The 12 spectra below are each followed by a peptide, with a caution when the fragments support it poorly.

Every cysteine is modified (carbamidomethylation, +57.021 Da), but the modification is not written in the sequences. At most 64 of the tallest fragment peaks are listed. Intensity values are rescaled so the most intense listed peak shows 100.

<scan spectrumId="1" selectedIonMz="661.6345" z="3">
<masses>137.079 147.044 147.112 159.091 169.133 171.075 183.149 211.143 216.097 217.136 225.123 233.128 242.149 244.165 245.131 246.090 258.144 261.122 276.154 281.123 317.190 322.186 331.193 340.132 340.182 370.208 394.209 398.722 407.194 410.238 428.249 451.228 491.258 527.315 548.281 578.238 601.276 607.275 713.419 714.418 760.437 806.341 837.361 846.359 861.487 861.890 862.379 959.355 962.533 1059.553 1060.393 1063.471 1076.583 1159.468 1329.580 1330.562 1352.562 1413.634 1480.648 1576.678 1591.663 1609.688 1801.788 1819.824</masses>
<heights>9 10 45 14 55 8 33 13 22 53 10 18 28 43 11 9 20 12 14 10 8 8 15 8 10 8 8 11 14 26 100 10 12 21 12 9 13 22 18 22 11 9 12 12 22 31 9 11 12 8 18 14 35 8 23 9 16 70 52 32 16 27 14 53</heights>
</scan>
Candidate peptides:
  YPIEHGIITNWDDMEK with a sodium ion in place of a proton (+21.982 Da) (unlocalised) (prob. 0.90)
Fragment assignments: {"147.112": "y1", "276.154": "y2", "407.194": "y3", "959.355": "y7", "1060.393": "y8", "1480.648": "y12", "1609.688": "y13", "861.890": "y14^2", "1819.824": "y15", "607.275": "y15^3", "261.122": "b2", "258.144": "y2-H2O", "578.238": "y9-H2O^2", "1591.663": "y13-H2O", "233.128": "a2", "159.091": "immonium W"}

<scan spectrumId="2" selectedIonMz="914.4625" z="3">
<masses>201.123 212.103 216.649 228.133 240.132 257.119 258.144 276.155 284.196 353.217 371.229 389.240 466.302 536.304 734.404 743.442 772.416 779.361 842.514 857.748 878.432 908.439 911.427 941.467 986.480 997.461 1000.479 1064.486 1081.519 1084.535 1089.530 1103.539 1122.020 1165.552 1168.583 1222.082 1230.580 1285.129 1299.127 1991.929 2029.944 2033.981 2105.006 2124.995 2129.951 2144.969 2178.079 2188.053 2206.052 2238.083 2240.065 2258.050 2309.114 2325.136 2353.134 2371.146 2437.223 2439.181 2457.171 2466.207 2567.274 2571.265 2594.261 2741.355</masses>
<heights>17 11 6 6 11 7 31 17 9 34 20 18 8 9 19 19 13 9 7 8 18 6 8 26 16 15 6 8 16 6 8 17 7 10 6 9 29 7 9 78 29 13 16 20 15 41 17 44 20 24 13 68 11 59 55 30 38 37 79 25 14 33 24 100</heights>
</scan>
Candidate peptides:
  GIISILDEECLRPGEATDLTFLEK and a sodium ion in place of a proton (+21.982 Da), position not fixed by the fragments (prob. 0.40)
  something else (prob. 0.60)
Fragment assignments: {"276.155": "y2", "389.240": "y3", "536.304": "y4", "2029.944": "y17", "2144.969": "y18", "2258.050": "y19", "2371.146": "y20", "2571.265": "y22", "284.196": "b3", "371.229": "b4", "1991.929": "b18", "2105.006": "b19", "2206.052": "b20", "1103.539": "b20^2", "2353.134": "b21", "2466.207": "b22", "258.144": "y2-H2O", "1064.486": "y18-NH3^2", "2240.065": "y19-H2O", "353.217": "b4-H2O", "466.302": "b5-H2O", "2188.053": "b20-H2O", "2325.136": "a21", "908.439": "p-H2O^3", "2741.355": "p", "201.123": "internal-IS"}

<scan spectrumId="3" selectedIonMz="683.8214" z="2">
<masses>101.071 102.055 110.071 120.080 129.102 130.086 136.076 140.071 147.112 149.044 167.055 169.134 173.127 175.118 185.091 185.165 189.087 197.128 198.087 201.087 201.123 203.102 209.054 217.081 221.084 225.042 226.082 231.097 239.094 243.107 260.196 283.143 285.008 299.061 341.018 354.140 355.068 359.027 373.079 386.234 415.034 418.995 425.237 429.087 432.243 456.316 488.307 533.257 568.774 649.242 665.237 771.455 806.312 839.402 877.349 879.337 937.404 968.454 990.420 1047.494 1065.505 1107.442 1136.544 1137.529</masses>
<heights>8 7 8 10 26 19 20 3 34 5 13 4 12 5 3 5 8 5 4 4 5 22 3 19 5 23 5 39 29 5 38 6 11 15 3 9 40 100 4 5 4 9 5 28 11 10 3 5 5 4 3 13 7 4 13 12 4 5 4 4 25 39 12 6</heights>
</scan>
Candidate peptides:
  TEAPEDVDLDLK and a sodium ion in place of a proton (+21.982 Da), position not fixed by the fragments (prob. 0.90)
Fragment assignments: {"147.112": "y1", "260.196": "y2", "488.307": "y4", "839.402": "y7", "968.454": "y8", "1065.505": "y9", "533.257": "y9^2", "1136.544": "y10", "568.774": "y10^2", "231.097": "b2", "665.237": "b6", "879.337": "b8", "1107.442": "b10", "129.102": "y1-H2O", "130.086": "y1-NH3", "1047.494": "y9-H2O", "203.102": "a2", "102.055": "immonium E"}

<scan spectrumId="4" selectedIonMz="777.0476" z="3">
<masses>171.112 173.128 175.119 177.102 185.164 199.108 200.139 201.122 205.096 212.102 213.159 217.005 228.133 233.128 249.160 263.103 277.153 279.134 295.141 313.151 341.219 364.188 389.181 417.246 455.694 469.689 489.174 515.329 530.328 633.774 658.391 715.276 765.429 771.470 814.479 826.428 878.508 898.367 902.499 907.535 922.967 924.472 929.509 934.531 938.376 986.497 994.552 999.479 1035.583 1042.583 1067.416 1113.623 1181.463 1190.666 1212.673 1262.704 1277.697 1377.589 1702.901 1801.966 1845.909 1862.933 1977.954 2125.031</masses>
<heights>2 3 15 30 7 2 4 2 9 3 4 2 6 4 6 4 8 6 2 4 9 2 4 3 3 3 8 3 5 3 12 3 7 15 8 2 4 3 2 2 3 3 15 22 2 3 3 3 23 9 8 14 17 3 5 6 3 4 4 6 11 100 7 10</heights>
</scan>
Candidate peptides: unknown

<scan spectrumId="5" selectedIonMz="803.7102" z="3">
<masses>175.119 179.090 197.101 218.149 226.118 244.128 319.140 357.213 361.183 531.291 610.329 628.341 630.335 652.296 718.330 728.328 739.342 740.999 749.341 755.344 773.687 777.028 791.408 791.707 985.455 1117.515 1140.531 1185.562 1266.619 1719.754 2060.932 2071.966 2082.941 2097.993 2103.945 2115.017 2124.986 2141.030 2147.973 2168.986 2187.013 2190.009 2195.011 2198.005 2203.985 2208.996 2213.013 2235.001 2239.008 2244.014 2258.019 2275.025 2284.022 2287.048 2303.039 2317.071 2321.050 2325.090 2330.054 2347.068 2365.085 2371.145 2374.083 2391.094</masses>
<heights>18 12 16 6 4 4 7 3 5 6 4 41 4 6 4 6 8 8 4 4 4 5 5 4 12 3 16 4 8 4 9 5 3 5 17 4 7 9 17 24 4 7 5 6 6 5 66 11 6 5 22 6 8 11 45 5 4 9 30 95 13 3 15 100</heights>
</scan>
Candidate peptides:
  KDLY[Phospho]ANTVLSGGSTMYPGIADR (prob. 0.70)
  KDLYANT[Phospho]VLSGGSTMYPGIADR (prob. 0.15)
  something else (prob. 0.15)
Fragment assignments under the best match: {"175.119": "y1", "361.183": "y3", "531.291": "y5", "628.341": "y6", "791.408": "y7", "244.128": "b2", "357.213": "b3", "985.455": "b8", "1185.562": "b10", "2235.001": "b21", "610.329": "y6-H2O", "2147.973": "y20-H2O", "226.118": "b2-H2O"}

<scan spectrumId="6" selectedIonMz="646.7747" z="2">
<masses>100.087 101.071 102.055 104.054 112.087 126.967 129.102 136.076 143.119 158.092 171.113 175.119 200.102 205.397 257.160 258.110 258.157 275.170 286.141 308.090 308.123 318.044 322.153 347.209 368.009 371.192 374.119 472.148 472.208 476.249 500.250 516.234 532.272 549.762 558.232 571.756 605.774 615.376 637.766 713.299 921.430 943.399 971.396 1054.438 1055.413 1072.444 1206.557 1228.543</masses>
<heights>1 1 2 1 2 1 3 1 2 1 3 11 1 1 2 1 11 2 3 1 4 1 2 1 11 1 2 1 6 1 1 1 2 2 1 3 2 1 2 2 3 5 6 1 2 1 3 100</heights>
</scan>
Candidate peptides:
  LGDLYEEEM[Oxidation]R plus a sodium ion in place of a proton (+21.982 Da), site not determined (prob. 0.90)
Fragment assignments: {"175.119": "y1", "322.153": "y2", "171.113": "b2", "308.123": "b3", "713.299": "b6", "971.396": "b8", "158.092": "y1-NH3", "258.157": "y2-CH4SO", "921.430": "y7-CH4SO", "1054.438": "b9-CH4SO", "143.119": "a2", "943.399": "a8", "637.766": "p-H2O^2", "102.055": "immonium E", "104.054": "immonium M", "112.087": "immonium R-NH3", "136.076": "immonium Y"}

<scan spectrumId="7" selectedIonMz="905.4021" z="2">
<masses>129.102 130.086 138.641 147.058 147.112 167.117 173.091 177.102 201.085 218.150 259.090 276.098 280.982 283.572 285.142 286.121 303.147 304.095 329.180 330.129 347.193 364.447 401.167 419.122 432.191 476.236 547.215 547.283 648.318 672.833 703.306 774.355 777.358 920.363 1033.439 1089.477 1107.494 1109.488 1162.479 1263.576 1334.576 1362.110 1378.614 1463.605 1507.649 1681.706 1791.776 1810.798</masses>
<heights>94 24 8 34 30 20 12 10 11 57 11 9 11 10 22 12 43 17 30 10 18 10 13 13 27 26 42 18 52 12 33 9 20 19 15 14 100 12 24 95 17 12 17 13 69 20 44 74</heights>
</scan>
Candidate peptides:
  [Carbamyl]-KMEDGVGCLETAEEAK (prob. 0.60)
  something else (prob. 0.40)
Fragment assignments: {"147.112": "y1", "218.150": "y2", "347.193": "y3", "476.236": "y4", "648.318": "y6", "777.358": "y7", "1107.494": "y10", "1263.576": "y12", "1378.614": "y13", "1507.649": "y14", "303.147": "b2", "432.191": "b3", "547.215": "b4", "703.306": "b6", "920.363": "b8", "1033.439": "b9", "1162.479": "b10", "1334.576": "b12", "1463.605": "b13", "129.102": "y1-H2O", "130.086": "y1-NH3", "329.180": "y3-H2O", "1089.477": "y10-H2O", "285.142": "b2-H2O", "286.121": "b2-NH3", "173.091": "internal-TA", "201.085": "internal-AE", "259.090": "internal-EE", "330.129": "internal-AEE", "401.167": "internal-EDGV"}

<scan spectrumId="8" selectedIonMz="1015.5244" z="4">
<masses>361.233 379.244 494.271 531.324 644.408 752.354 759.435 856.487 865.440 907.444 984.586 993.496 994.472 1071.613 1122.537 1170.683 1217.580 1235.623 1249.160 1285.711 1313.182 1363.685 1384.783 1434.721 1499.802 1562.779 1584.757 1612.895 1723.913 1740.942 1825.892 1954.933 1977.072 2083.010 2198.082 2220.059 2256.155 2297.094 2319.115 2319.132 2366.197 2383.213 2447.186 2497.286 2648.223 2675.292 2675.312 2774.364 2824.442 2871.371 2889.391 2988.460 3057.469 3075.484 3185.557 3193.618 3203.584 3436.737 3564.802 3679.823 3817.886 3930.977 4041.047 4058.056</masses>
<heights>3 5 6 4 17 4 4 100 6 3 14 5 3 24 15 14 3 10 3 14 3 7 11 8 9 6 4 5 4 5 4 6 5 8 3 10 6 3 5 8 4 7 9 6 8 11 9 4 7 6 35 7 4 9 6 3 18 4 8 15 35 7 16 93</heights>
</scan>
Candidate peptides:
  KLHDEEIQELQAQIQEQHVQIDVDVSKPDLTAALR + a sodium ion in place of a proton (+21.982 Da) (site open) (prob. 0.90)
Fragment assignments: {"531.324": "y5", "644.408": "y6", "759.435": "y7", "856.487": "y8", "984.586": "y9", "1071.613": "y10", "1170.683": "y11", "1285.711": "y12", "1384.783": "y13", "1499.802": "y14", "1612.895": "y15", "1740.942": "y16", "1977.072": "y18", "2256.155": "y20", "2497.286": "y22", "1249.160": "y22^2", "1313.182": "y23^2", "2824.442": "y25", "3436.737": "y30", "3817.886": "y33", "3930.977": "y34", "379.244": "b3", "494.271": "b4", "752.354": "b6", "865.440": "b7", "993.496": "b8", "1122.537": "b9", "1235.623": "b10", "1363.685": "b11", "1434.721": "b12", "1562.779": "b13", "1954.933": "b16", "2083.010": "b17", "2220.059": "b18", "2319.132": "b19", "2447.186": "b20", "2675.312": "b22", "2774.364": "b23", "2889.391": "b24", "2988.460": "b25", "3075.484": "b26", "3203.584": "b27", "1723.913": "y16-NH3", "2366.197": "y21-H2O", "361.233": "b3-H2O", "2871.371": "b24-H2O", "3057.469": "b26-H2O", "3185.557": "b27-H2O"}

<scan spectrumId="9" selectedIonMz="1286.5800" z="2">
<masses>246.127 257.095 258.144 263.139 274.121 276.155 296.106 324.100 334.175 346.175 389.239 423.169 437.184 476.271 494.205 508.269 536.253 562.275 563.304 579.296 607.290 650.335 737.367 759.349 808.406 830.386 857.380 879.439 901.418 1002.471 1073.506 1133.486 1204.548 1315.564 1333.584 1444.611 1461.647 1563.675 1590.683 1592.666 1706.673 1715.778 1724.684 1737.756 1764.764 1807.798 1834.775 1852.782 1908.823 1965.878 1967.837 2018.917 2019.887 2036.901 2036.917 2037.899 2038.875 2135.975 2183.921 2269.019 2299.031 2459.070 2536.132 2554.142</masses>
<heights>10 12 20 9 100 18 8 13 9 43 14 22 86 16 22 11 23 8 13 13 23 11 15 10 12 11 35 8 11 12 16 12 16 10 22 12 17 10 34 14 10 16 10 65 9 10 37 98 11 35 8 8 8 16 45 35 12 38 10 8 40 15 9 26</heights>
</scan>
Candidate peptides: no peptide assigned

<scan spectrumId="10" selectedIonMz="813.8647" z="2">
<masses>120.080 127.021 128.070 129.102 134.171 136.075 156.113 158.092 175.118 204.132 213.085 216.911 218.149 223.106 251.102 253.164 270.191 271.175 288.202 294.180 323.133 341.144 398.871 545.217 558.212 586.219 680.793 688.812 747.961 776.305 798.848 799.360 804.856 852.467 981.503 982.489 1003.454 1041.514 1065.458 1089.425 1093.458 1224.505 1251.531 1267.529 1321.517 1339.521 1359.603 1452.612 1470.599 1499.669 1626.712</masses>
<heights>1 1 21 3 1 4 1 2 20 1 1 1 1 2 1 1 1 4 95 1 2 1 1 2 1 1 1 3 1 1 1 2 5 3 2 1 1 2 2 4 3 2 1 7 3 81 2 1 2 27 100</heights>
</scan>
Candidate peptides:
  YSPSEAGLHEMDIR with a sodium ion in place of a proton (+21.982 Da) (unlocalised) (prob. 0.40)
  something else (prob. 0.60)
Fragment assignments: {"175.118": "y1", "288.202": "y2", "1041.514": "y9", "688.812": "y12^2", "251.102": "b2", "586.219": "b5", "1093.458": "b10", "1224.505": "b11", "1339.521": "b12", "1452.612": "b13", "158.092": "y1-NH3", "270.191": "y2-H2O", "271.175": "y2-NH3", "1359.603": "y12-NH3", "1321.517": "b12-H2O", "223.106": "a2", "558.212": "a5", "1065.458": "a10", "804.856": "p-H2O^2", "1626.712": "p", "136.075": "immonium Y"}

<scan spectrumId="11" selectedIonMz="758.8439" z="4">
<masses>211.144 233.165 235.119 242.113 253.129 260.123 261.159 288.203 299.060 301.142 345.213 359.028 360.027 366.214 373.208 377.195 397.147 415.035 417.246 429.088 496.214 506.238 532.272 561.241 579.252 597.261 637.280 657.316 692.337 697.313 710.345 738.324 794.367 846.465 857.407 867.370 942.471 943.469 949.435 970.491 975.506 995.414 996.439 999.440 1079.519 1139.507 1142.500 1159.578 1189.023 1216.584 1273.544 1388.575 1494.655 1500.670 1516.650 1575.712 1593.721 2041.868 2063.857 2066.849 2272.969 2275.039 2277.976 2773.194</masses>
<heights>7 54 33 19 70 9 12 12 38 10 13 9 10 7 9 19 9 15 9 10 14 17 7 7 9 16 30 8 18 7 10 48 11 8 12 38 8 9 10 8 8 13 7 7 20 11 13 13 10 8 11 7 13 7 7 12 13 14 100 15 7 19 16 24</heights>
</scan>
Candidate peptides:
  FLSNGHVTIPGQQDKDMFQETMEAMR and a sodium ion in place of a proton (+21.982 Da), position not fixed by the fragments (prob. 0.90)
Fragment assignments: {"377.195": "y3", "506.238": "y4", "637.280": "y5", "738.324": "y6", "867.370": "y7", "995.414": "y8", "1142.500": "y9", "1273.544": "y10", "1388.575": "y11", "1516.650": "y12", "2063.857": "y17", "2277.976": "y19", "1139.507": "y19^2", "1189.023": "y20^2", "261.159": "b2", "233.165": "a2"}

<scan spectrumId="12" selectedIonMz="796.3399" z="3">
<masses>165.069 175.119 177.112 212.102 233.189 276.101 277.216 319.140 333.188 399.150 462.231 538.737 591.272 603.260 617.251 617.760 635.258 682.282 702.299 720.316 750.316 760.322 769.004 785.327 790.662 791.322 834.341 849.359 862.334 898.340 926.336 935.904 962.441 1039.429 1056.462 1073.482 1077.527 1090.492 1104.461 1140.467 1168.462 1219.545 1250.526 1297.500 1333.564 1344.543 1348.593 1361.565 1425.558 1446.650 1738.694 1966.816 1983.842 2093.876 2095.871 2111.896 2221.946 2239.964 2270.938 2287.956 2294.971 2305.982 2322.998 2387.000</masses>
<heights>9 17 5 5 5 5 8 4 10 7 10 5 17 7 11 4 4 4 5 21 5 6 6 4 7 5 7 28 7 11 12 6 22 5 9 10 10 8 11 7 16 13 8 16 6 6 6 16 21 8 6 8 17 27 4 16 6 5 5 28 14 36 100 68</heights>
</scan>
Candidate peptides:
  M[Oxidation]QQNIQELEEQLEEEESAR plus a potassium ion in place of a proton (+37.956 Da), site not determined (prob. 0.90)
Fragment assignments: {"175.119": "y1", "333.188": "y3", "462.231": "y4", "591.272": "y5", "720.316": "y6", "849.359": "y7", "962.441": "y8", "1090.492": "y9", "1219.545": "y10", "1348.593": "y11", "1983.842": "y16", "2111.896": "y17", "1056.462": "y17^2", "2239.964": "y18", "276.101": "b2", "926.336": "b7", "1039.429": "b8", "1168.462": "b9", "1297.500": "b10", "1425.558": "b11", "702.299": "y6-H2O", "1073.482": "y9-NH3", "1738.694": "y14-H2O", "1966.816": "y16-NH3", "2093.876": "y17-H2O", "2221.946": "y18-H2O", "212.102": "b2-CH4SO", "1361.565": "b11-CH4SO", "1140.467": "a9", "790.662": "p-NH3^3", "2387.000": "p"}

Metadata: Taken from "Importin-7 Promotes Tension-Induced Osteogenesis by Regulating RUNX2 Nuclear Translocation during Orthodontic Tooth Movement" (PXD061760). The sample comes from Rattus norvegicus. Digestion was done with trypsin. The mass spectrometer used for acquisition was Q Exactive. The peak lists were processed by MaxQuant, which moves fragments of known charge to their 1+ m/z.